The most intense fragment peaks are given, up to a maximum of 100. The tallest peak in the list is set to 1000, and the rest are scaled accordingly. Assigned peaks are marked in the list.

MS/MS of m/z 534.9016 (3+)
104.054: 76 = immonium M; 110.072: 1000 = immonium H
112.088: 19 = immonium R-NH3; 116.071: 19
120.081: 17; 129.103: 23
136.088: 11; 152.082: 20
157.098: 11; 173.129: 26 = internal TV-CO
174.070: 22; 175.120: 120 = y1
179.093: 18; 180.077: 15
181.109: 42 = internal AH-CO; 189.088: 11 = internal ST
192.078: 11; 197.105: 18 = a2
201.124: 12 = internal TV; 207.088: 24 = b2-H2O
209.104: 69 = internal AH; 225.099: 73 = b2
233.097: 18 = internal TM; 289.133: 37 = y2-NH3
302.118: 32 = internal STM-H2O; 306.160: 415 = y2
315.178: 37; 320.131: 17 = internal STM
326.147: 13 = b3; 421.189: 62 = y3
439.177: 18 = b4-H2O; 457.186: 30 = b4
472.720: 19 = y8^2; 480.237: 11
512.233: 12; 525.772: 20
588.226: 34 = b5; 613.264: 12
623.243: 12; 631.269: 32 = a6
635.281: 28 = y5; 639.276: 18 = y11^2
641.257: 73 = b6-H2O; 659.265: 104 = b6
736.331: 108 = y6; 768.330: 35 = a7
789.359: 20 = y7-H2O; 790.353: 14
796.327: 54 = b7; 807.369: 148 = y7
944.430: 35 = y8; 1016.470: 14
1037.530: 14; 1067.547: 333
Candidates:
- HSTMMAHATVDDMR (99%)
Modified residues: none
Molecular formula: C63H103N21O22S3
Theoretical neutral mass: 1601.6749 Da
Precursor error: +5.0 ppm
Matched intensity: 81%
Bonds covered: 11 of 13
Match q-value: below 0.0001
Neutral mass: 1601.683 Da

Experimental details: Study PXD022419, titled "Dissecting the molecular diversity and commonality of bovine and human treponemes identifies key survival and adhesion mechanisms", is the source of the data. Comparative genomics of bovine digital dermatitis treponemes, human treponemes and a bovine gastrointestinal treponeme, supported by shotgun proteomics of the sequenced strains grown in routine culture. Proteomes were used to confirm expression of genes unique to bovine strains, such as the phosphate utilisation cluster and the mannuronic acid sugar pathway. Sample details: material: cell pellet. The peptides come from proteins digested with trypsin. Instrument of acquisition: Q Exactive.